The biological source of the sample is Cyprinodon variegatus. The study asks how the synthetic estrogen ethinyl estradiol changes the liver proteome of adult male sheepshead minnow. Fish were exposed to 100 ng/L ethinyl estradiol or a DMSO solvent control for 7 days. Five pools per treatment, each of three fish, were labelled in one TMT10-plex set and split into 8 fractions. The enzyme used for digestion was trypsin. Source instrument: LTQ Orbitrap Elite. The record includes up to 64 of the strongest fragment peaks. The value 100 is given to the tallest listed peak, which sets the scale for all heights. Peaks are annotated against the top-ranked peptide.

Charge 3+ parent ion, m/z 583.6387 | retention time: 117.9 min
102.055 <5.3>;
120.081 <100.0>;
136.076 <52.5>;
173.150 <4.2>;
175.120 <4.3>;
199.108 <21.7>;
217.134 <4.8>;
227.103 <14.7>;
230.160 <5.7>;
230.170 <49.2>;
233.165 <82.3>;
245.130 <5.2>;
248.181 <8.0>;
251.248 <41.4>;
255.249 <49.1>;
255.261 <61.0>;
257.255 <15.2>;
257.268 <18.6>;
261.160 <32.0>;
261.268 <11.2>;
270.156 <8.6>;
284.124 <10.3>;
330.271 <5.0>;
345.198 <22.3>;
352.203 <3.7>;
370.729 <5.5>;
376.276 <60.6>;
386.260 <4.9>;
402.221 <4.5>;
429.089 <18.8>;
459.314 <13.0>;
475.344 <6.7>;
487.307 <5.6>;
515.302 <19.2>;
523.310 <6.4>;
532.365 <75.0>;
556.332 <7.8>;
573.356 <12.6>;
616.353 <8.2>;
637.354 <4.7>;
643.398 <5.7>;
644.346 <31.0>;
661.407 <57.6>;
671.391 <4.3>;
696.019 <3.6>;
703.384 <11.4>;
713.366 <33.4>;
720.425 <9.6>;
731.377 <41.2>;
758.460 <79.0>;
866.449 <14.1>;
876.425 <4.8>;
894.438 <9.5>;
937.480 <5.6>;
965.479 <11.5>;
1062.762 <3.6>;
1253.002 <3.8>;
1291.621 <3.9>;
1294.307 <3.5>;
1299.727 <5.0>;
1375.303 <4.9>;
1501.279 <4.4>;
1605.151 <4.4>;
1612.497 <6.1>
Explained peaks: 120.081 [imm. F], 376.276 [y1], 136.076 [imm. Y], 230.170 [cleaved tag], 731.377 [b5], 713.366 [b5-18], 644.346 [b4], 345.198 [b1], 515.302 [b3], 866.449 [a6], 459.314 [y2-64], 573.356 [y3-64], 965.479 [b7], 703.384 [a5], 720.425 [y4-64], 894.438 [b6], 616.353 [a4], 523.310 [y2], 487.307 [a3], 937.480 [a7], 102.055 [imm. E], 876.425 [b6-18], 637.354 [y3], 402.221 [b2]
Matches:
1. (+229.16)-N(+0.98)GLESYAFNM(+15.99)K(+229.16) - very strong
Mods: a TMT 6/10/11-plex tag on the N-terminus, deamidation on N1, oxidation on M10 and a TMT 6/10/11-plex tag on K11
Elemental formula: C72[13C]8H123N15[15N]2O24S
Calculated monoisotopic mass: 1747.8857 Da
Precursor mass error: +4.9 ppm
Matched intensity: 43%
Bonds covered: 10 of 10
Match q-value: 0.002
Measured neutral mass: 1747.894 Da
Order not fixed by the main ion series: none